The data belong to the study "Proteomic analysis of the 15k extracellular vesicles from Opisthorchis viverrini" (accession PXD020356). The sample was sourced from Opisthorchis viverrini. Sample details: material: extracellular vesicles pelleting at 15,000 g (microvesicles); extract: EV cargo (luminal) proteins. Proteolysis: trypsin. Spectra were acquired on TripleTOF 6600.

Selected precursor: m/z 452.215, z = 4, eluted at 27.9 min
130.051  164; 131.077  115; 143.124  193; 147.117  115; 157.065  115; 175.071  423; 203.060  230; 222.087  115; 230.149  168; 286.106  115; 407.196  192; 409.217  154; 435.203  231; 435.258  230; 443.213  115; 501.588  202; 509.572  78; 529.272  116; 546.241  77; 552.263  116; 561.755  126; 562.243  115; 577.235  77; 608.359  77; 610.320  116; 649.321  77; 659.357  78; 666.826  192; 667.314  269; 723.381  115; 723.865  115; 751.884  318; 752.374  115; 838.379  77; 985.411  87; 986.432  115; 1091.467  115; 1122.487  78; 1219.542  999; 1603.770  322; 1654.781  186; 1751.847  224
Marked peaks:
y6	838.379
y8	1122.487
y8^2+	561.755
y9	1219.542
y9^3+	407.196
y10^2+	666.826
y12^2+	751.884
y12^3+	501.588
y13	1603.770
b3-H2O	286.106
a2	175.071
Peptide: DSTGLLPHFYEHFDK (90%)
Formula: C84H116N20O25
Theoretical neutral mass: 1804.8420 Da
Bonds covered: 6 of 14
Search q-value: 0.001
Measured neutral mass: 1804.831 Da